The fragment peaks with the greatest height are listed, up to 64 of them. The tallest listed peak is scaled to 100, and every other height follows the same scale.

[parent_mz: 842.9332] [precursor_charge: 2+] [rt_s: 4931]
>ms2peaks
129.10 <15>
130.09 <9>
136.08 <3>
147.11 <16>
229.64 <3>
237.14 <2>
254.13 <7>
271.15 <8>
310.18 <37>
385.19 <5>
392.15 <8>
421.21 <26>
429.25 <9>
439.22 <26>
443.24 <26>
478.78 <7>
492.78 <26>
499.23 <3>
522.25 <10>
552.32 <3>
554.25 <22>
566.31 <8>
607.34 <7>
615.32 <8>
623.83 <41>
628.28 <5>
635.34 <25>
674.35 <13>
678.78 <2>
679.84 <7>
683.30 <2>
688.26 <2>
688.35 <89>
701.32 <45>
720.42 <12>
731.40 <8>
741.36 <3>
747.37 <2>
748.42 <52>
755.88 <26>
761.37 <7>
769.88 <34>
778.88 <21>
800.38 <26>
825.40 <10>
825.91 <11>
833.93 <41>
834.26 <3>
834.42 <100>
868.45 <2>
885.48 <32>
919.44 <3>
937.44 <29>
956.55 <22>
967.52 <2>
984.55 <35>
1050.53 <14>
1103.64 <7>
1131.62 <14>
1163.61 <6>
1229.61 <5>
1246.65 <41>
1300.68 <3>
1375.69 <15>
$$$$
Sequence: NRNHLLHVFDEYK [99%]
Chemical formula: C76H113N23O21 | Calculated mass: 1683.8481 Da | Precursor mass error: +2.2 ppm | Cleavages seen: 11 of 12 | Source protein: Annexin A4 (Anxa4, P97429) | Position in protein: 201-213 | Neutral mass: 1683.852 Da | Order taken from the database: N1-R2
Fragment matches: 129.10 y1-H2O, 130.09 y1-NH3, 136.08 Y immonium, 147.11 y1, 237.14 internal-HV, 254.13 b2-NH3, 271.15 b2, 310.18 y2, 385.19 b3, 392.15 internal-FDE, 421.21 y3-H2O, 439.22 y3, 443.24 b7++, 492.78 b8++, 499.23 internal-HVFD, 522.25 b4, 554.25 y4, 566.31 b9++, 607.34 a5, 615.32 b10-NH3++, 623.83 b10++, 635.34 b5, 679.84 b11-NH3++, 683.30 y5-H2O, 688.35 b11++, 701.32 y5, 720.42 a6, 731.40 b6-NH3, 748.42 b6, 761.37 b12-NH3++, 769.88 b12++, 800.38 y6, 833.93 parent-H2O++, 834.42 parent-NH3++, 868.45 b7-NH3, 885.48 b7, 937.44 y7, 956.55 a8, 967.52 b8-NH3, 984.55 b8, 1050.53 y8, 1131.62 b9, 1163.61 y9, 1229.61 b10-NH3, 1246.65 b10, 1300.68 y10, 1375.69 b11

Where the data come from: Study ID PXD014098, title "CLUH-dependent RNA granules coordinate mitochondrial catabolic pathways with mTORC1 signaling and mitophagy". The specimen is from Mus musculus. Sample conditions: material: primary hepatocytes; genotype: liver-specific Cluh knockout. Proteolysis was carried out with trypsin. Tandem mass spectra were obtained on Q Exactive by means of HCD fragmentation.